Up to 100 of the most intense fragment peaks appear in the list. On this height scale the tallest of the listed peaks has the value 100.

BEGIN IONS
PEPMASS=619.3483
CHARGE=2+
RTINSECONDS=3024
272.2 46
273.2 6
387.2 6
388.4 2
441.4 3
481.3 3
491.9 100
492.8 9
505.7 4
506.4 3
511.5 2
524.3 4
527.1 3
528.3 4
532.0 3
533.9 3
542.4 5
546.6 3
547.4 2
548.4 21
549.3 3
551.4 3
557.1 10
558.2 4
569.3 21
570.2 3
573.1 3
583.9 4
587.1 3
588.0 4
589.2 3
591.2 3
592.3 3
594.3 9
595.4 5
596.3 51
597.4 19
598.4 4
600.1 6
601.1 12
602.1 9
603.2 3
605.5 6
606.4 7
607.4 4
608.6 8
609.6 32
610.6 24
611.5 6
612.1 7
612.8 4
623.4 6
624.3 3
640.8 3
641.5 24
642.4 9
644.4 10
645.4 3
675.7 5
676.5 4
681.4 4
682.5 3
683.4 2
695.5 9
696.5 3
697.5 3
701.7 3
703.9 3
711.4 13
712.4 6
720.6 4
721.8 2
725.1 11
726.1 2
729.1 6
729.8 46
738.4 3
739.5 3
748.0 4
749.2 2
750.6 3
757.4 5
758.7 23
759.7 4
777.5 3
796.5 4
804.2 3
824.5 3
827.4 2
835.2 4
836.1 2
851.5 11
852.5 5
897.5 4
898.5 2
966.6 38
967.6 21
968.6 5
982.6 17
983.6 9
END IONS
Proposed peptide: AALPQLSGLDPR (confidence 0.99)
Molecular formula: C54H92N16O17
Monoisotopic mass: 1236.6826 Da
Mass error: -0.5 ppm
Cleavages seen: 8 of 11
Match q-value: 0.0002
Protein's organism: Homo sapiens
Residues whose order the peaks leave open: P4-Q5, P11-R12
Labelled peaks:
272.2: y2
387.2: y3
481.3: b5
491.9: y9^2
548.4: y10^2
594.3: b6
595.4: b6 13C
644.4: y6
645.4: y6 13C
681.4: b7
738.4: b8
757.4: y7
851.5: b9
852.5: b9 13C
966.6: b10
967.6: b10 13C
982.6: y9
983.6: y9 13C

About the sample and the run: Source species: Homo sapiens. Sample conditions: material: breast cancer cell line chromatin; extract: chromatin immunoprecipitation (RIME). Cleavage enzyme: trypsin. Instrument: LTQ Orbitrap Velos (fragmentation by CID). Expect fragment mass errors of up to 0.5 m/z.